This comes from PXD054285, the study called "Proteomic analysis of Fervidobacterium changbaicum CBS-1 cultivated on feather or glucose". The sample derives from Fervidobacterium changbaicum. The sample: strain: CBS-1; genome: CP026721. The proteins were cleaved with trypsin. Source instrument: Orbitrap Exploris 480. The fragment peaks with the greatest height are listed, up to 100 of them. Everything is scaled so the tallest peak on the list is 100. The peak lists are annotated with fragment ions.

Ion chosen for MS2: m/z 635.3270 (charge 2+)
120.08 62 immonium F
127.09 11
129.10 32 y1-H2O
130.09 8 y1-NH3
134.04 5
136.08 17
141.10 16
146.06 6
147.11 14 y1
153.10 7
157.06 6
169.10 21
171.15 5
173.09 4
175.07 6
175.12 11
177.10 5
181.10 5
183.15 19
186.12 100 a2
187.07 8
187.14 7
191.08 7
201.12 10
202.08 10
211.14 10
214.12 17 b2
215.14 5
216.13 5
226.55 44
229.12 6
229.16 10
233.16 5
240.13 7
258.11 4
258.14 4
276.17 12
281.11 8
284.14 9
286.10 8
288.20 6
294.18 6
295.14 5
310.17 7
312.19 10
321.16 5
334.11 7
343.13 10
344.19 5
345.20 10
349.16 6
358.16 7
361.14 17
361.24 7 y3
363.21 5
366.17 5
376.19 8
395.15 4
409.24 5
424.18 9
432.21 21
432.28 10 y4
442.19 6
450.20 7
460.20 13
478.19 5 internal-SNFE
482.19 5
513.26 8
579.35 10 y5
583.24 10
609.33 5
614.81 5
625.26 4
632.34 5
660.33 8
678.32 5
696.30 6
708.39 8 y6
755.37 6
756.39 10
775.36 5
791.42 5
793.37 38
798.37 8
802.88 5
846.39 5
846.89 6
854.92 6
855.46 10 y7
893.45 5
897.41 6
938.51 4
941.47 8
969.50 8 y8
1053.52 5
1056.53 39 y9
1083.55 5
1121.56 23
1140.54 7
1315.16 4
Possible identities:
1) NVSNFEFATIK, near certain
PTMs: none; Chemical formula: C58H88N14O18; Calculated mass: 1268.6401 Da; Precursor mass error: -0.5 ppm; Matched intensity: 31%; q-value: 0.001; Protein: SPFH/Band 7/PHB domain protein (CBS1_01290, A0ABX5QPZ8); Peptide ends: one end was not made by the enzyme; Order not fixed by the main ion series: N1-V2, T9-I10